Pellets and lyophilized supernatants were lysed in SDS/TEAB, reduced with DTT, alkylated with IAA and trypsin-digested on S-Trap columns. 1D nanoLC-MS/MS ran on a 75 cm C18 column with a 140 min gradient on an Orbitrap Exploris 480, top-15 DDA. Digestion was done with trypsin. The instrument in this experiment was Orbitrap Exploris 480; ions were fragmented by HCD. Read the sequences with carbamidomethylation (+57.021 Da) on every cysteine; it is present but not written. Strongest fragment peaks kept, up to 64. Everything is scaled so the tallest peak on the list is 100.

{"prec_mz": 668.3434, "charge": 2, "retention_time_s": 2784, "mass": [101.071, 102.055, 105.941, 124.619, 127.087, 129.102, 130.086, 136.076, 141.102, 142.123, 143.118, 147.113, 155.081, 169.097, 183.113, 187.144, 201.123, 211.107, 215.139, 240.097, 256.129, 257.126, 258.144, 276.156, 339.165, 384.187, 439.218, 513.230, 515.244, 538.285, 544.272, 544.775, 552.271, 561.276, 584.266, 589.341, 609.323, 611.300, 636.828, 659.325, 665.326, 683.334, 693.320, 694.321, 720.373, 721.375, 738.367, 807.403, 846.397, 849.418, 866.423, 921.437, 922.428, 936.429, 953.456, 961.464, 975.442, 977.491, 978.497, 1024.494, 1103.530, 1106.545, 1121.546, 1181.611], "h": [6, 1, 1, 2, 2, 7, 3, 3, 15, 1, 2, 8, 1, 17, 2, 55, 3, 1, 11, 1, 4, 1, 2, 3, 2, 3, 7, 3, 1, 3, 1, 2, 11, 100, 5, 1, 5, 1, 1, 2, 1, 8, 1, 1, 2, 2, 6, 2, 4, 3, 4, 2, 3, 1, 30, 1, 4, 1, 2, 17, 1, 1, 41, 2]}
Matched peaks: 147.11 is y1 +K; 276.16 is y2 +E; 439.22 is y3 +Y; 538.29 is y4 +V; 609.32 is y5 +A; 738.37 is y6 +E; 866.42 is y7 +Q; 953.46 is y8 +S; 1024.49 is y9 +A; 1121.55 is y10 +P; 561.28 is y10(2+); 215.14 is b2 +TI; 129.10 is y1-18; 130.09 is y1-17; 258.14 is y2-18; 936.43 is y8-17; 1103.53 is y10-18; 552.27 is y10-18(2+); 187.14 is a2; 141.10 is internal PA-28; 169.10 is internal PA; 256.13 is internal PAS; 384.19 is internal PASQ; 513.23 is internal PASQE; 584.27 is internal PASQEA; 101.07 is imm(Q); 102.06 is imm(E); 136.08 is imm(Y)
Best hit: TIPASQEAVYEK (0.99)
PTMs: none | Chemical formula: C59H94N14O21 | Precursor error: +0.3 ppm | Share of listed intensity explained: 85% | Cleavages seen: 10 of 11 | Precursor neutral mass: 1334.672 Da